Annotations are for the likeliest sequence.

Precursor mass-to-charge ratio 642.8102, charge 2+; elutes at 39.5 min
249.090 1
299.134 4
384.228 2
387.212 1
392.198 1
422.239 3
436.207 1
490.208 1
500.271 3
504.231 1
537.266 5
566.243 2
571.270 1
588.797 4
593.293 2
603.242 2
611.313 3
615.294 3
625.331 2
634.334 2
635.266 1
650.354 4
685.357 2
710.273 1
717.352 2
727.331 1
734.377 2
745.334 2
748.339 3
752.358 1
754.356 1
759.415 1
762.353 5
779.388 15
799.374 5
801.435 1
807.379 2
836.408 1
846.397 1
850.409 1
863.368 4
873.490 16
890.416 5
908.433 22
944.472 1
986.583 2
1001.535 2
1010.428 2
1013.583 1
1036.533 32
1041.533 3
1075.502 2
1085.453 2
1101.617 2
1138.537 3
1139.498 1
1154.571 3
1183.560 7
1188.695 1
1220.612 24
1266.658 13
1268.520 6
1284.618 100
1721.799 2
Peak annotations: 422.239 is y3 +FQK; 537.266 is y4 +D; 650.354 is y5 +L; 779.388 is y6 +E; 908.433 is y7 +E; 1036.533 is y8 +K; 1183.560 is y9 +M[+15.9949]; 249.090 is b2 +TM[+15.9949]; 635.266 is b5 +KEE; 863.368 is b7 +LD; 762.353 is y6-NH3; 890.416 is y7-H2O; 571.270 is b5-CH4SO; 1284.618 is precursor; 500.271 is int KEEL
Putative peptide: TM[+15.9949]KEELDFQK
Estimated probability: 0.99
Modifications: oxidation on M2
Formula: C55H89N13O20S
Monoisotopic mass: 1283.6068 Da
Precursor error: -0.7 ppm
Neutral mass: 1283.606 Da
Cleavage: one end was not made by the enzyme
Residues the ladder does not order: F8-K10

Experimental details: Organism of origin: Homo sapiens. Experimental condition: material: esophageal biopsy. Protease for the digest: trypsin. Mass spectrometer: timsTOF Pro 2.